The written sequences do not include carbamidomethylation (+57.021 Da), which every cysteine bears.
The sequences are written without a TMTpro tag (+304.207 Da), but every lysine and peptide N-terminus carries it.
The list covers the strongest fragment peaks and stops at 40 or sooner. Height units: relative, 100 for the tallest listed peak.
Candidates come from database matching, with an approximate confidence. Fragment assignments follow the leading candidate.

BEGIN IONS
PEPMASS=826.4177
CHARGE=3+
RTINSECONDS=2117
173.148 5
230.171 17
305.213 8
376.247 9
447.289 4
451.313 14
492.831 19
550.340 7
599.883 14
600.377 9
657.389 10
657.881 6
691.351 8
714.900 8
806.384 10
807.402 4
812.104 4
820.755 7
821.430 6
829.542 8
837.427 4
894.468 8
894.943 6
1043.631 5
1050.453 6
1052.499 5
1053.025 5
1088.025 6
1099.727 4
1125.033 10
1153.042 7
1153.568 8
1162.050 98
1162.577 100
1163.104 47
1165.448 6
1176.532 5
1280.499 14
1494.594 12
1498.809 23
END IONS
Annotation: 451.313 [y1 +K] | 492.831 [y3 2+ +TK] | 550.340 [y4 2+ +D] | 599.883 [y5 2+ +V] | 657.389 [y6 2+ +D] | 376.247 [b1 +A] | 447.289 [b2 +A] | 691.351 [b4 +ED] | 806.384 [b5 +D] | 1050.453 [b7 +ED] | 820.755 [precursor-NH3 3+] | 305.213 [cleaved tag]
Best candidate: AAEDDEDNDVDTKK
Certainty: good
PTMs: only the fixed ones
Formula: C85[13C]21H172N20[15N]6O40
Theoretical neutral mass: 2476.2751 Da
Mass error: -17.7 ppm
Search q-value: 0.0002
Species: Bos taurus
Precursor neutral mass: 2476.231 Da
Order not shown by the fragments: E3-D4, E6-D7, T12-K13

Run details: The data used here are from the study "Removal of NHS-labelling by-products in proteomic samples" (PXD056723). Organisms in this study: Homo sapiens and Bos taurus. The study develops a post-labelling treatment to reverse over-labelling of serine, threonine and tyrosine residues by NHS-ester isobaric (TMT) reagents, aiming to improve identification and quantitation. A BSA/casein digest was treated with methanol, ammonium hydroxide, hydroxylamine or methylamine, and TMTpro-labelled Expi293 human cell peptides were quenched with Tris, hydroxylamine or methylamine, then pooled and phospho-enriched to test compatibility with phosphopeptides. Conditions of this sample: strain: Expi293; material: cell line tryptic peptides; treatment: Tris quench. Protease for the digest: trypsin. Fragmentation was carried out by HCD, with Orbitrap Ascend as the instrument.